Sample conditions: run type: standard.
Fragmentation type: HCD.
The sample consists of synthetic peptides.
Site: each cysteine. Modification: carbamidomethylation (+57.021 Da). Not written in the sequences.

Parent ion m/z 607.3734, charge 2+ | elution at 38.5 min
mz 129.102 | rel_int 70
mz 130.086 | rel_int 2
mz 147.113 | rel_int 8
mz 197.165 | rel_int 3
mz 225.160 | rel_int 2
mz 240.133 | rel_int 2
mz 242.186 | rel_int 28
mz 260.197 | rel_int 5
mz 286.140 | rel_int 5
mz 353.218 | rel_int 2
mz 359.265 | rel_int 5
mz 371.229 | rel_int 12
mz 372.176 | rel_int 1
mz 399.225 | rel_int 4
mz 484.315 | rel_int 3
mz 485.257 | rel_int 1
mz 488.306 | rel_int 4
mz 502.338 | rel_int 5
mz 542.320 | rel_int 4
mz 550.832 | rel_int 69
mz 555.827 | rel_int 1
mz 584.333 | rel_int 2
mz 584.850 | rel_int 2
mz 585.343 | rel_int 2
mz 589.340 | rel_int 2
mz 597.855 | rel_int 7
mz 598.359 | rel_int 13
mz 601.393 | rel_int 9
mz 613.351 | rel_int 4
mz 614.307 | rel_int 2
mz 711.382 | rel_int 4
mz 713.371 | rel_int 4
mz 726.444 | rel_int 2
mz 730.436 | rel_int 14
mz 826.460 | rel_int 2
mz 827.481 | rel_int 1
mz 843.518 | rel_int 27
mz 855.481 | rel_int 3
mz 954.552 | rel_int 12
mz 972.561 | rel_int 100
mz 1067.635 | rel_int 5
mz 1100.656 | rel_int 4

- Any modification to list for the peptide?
  Nope.

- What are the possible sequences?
  IKELELEVLK
Conf.: 99%
Next best: nothing close

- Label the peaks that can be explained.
  y_1-H2O	129.102
y_1-NH3	130.086
y_1	147.113
b_2-NH3	225.160
b_2	242.186
y_2	260.197
b_3-H2O	353.218
y_3	359.265
b_3	371.229
internal ELE	372.176
b_4	484.315
internal ELEL	485.257
y_4	488.306
y_9-NH3++	542.320
y_9++	550.832
y_5	601.393
b_5	613.351
b_6	726.444
y_6	730.436
y_7	843.518
b_7	855.481
b_8	954.552
y_8	972.561
b_9	1067.635
y_9	1100.656

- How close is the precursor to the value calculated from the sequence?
  Against the calculated m/z of 607.3737, the error is -0.6 ppm.

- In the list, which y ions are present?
  y1, y2, y3, y4, y5, y6, y7, y8 and y9.

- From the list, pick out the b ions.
  b2, b3, b4, b5, b6, b7, b8 and b9.